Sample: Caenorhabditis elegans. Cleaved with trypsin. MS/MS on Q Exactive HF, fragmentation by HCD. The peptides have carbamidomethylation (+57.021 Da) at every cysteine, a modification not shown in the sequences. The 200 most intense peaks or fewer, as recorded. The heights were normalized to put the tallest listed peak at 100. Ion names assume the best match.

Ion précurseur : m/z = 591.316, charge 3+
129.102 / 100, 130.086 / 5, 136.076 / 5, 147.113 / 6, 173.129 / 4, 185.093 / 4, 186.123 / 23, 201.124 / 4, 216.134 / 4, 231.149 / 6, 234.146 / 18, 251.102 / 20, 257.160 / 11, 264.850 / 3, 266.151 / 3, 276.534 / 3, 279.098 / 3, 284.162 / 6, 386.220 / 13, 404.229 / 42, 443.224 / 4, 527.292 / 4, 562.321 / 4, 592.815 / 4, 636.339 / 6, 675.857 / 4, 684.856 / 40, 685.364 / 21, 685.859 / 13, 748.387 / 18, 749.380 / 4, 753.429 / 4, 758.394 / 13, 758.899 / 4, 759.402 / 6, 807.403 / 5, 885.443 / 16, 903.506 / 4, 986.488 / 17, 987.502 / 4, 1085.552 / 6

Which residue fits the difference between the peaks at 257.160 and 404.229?
The match is phenylalanine (F): gap 147.069, residue mass 147.068.

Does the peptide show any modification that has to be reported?
Nope.

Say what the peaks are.
y1 147.113, y2 234.146, y5 562.321, y7 748.387, y8 885.443, y8^2 443.224, y9 986.488, y10 1085.552, y12^2 636.339, y13^2 684.856, y14^2 758.394, b3 257.160, b4 404.229, y1-H2O 129.102, y1-NH3 130.086, y2-H2O 216.134, y13-H2O^2 675.857, y14-H2O^2 749.380, b4-H2O 386.220, internal VT-CO 173.129, internal PS 185.093, internal GK 186.123, internal VT 201.124, internal PSV-H2O 266.151, internal PSV 284.162, y13^2+i 685.364, y14^2+i 758.899, y14^2+2i 759.402

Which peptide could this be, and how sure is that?
#1 AGKFPSVVTHGESLQSK - 99%

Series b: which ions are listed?
b3 and b4.

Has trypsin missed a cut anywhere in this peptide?
The enzyme failed to cut after K3, giving a count of 1.

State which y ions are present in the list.
y1, y2, y5, y7, y8, y9, y10, y12, y13 and y14.

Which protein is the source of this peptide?
Large ribosomal subunit protein uL1 (rpl-10a, Q9N4I4), residues 130 to 146 (shared; other genes: 2).